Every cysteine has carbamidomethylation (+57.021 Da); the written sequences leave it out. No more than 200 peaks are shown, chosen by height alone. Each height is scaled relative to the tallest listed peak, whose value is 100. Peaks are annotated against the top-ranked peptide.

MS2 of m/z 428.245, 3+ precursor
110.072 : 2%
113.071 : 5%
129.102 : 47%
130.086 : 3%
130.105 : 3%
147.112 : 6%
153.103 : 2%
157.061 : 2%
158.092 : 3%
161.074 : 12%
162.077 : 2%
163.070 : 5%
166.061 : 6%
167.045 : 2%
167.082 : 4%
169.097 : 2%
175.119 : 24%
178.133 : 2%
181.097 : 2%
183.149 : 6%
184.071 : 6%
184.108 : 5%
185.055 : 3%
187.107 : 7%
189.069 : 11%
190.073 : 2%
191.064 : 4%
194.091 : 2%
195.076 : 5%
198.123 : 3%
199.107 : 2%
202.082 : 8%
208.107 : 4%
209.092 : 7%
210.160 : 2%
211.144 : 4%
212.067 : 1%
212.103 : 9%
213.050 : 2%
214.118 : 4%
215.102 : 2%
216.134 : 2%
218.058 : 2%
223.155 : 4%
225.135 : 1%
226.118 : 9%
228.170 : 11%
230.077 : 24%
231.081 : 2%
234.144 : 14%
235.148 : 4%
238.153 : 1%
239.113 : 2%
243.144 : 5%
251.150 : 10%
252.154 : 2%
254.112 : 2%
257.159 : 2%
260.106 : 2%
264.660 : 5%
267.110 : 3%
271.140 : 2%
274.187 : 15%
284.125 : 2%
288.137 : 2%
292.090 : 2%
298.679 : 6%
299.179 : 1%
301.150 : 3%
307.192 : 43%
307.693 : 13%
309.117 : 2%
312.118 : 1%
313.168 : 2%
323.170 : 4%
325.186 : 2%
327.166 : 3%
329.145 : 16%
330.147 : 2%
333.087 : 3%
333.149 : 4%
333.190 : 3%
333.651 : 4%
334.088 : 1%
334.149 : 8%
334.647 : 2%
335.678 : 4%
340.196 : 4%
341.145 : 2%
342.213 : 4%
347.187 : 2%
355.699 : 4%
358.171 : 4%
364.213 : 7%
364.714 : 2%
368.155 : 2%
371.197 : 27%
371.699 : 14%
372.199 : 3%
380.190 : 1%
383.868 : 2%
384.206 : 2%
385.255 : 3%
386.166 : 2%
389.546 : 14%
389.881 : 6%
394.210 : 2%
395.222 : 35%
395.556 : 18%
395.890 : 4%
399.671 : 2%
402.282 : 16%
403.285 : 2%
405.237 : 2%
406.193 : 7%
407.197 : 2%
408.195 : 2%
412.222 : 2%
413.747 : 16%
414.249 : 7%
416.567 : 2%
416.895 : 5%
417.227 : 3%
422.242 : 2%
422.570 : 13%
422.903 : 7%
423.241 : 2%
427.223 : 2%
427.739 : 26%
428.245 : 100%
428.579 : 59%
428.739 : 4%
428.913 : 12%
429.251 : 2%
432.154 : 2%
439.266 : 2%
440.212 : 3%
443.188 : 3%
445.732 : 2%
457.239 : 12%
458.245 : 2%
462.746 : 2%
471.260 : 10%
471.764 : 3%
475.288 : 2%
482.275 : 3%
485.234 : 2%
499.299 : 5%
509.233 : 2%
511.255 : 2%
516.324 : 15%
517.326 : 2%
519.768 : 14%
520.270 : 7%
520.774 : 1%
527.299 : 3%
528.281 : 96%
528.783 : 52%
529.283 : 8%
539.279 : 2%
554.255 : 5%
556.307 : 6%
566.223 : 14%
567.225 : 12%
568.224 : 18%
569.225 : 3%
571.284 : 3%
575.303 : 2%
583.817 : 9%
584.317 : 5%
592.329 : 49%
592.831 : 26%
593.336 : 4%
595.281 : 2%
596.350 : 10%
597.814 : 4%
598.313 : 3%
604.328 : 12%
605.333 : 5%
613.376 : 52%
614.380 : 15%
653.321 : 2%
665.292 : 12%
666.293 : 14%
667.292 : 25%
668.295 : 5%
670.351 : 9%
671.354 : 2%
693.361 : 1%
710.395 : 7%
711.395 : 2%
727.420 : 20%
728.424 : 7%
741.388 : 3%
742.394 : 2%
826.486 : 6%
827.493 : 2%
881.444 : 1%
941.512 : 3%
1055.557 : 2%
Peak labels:
175.119  y1
274.187  y2
402.282  y3
516.324  y4
613.376  y5
307.192  y5 2+
727.420  y6
364.213  y6 2+
826.486  y7
413.747  y7 2+
941.512  y8
471.260  y8 2+
1055.557  y9
528.281  y9 2+
592.329  y10 2+
395.222  y10 3+
228.170  b2
342.213  b3
457.239  b4
556.307  b5
670.351  b6
335.678  b6 2+
384.206  b7 2+
881.444  b8
158.092  y1-NH3
257.159  y2-NH3
385.255  y3-NH3
499.299  y4-NH3
596.350  y5-NH3
298.679  y5-NH3 2+
710.395  y6-NH3
355.699  y6-NH3 2+
405.237  y7-NH3 2+
462.746  y8-NH3 2+
519.768  y9-NH3 2+
583.817  y10-NH3 2+
210.160  b2-H2O
211.144  b2-NH3
325.186  b3-NH3
440.212  b4-NH3
539.279  b5-NH3
653.321  b6-NH3
327.166  b6-NH3 2+
422.242  precursor-H2O 3+
422.570  precursor-NH3 3+
428.245  precursor 3+
184.108  internal NP-CO
187.107  internal DV-CO
202.082  internal ND-CO
212.103  internal NP
214.118  internal VN
215.102  internal DV
230.077  internal ND
243.144  internal KN
329.145  internal NDV
340.196  internal PNK
358.171  internal KND
439.266  internal PNKV
443.188  internal NDVN
231.081  internal ND isotope
299.179  y5-NH3 2+ isotope
307.693  y5 2+ isotope
330.147  internal NDV isotope
364.714  y6 2+ isotope
395.556  y10 3+ isotope
395.890  y10 3+ 2nd isotope
403.285  y3 isotope
414.249  y7 2+ isotope
422.903  precursor-NH3 3+ isotope
423.241  precursor-NH3 3+ 2nd isotope
428.579  precursor 3+ isotope
428.913  precursor 3+ 2nd isotope
429.251  precursor 3+ 3rd isotope
458.245  b4 isotope
471.764  y8 2+ isotope
517.326  y4 isotope
520.270  y9-NH3 2+ isotope
520.774  y9-NH3 2+ 2nd isotope
528.783  y9 2+ isotope
529.283  y9 2+ 2nd isotope
584.317  y10-NH3 2+ isotope
592.831  y10 2+ isotope
593.336  y10 2+ 2nd isotope
614.380  y5 isotope
671.354  b6 isotope
711.395  y6-NH3 isotope
728.424  y6 isotope
827.493  y7 isotope
Hits:
1. VKNDVNPNKVR | almost certain, 99%
Calculated mass: 1281.7153 Da
Share of listed intensity explained: 64%
Backbone bonds with an ion: 10 of 10
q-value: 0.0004
Source protein: Calponin-homology (CH) domain-containing protein (MGAL_10B092334B, A0A8B6CEG0)
Residues: 1573-1583
Neutral mass: 1281.713 Da

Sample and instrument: The material is from Mytilus galloprovincialis. Marine mussels were exposed for 3 days to benzo[a]pyrene, fullerene (nC60) or mixtures of benzo[a]pyrene with 1 mg/L nC60, against a DMSO vehicle control, to study the interaction of the two contaminants. Label-free shotgun proteomics of digestive gland tissue (3 pooled mussels per replicate) was used alongside DNA damage biomarkers and chemical uptake measurements. The sample: material: digestive gland. Proteolysis was carried out with trypsin. MS/MS acquired on LTQ Orbitrap Velos.